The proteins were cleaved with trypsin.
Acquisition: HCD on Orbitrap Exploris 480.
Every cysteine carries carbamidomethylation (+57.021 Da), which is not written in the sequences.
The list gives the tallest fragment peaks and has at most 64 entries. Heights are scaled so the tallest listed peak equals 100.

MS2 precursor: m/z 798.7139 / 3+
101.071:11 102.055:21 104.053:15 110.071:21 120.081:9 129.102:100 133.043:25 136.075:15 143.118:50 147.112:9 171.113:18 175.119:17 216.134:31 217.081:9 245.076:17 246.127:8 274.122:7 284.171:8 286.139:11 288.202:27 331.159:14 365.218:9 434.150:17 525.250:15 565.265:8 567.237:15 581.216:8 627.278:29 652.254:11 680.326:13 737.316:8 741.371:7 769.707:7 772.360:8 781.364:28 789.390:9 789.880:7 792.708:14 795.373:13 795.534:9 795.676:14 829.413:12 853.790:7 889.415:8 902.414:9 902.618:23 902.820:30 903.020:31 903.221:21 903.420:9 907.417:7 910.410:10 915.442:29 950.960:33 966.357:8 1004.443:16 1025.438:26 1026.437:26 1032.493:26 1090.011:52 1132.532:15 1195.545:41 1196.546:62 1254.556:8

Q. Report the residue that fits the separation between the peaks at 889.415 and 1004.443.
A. The match is aspartate (D): gap 115.028, residue mass 115.027.

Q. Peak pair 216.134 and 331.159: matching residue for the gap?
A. The gap amounts to 115.025; the matching residue is aspartate (D) at residue mass 115.027.

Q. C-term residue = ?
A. It is lysine (K).

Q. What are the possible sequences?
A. {"SKDYAGDAVQNIKDYANDAAHK": 0.99}

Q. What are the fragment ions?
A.
129.102  y(1)-H2O
1090.011  y(20)^2
950.960  y(18)^2
216.134  b(2)
915.442  y(17)^2
1032.493  y(19)^2
110.071  imm H
1004.443  y(9)
136.075  imm Y
1132.532  y(10)
331.159  b(3)
792.708  precursor-H2O^3
829.413  y(15)^2
286.139  int DAV
101.071  imm Q
147.112  y(1)
565.265  b(5)
737.316  b(7)
284.171  y(2)
889.415  y(8)
907.417  b(9)
769.707  y(21)^3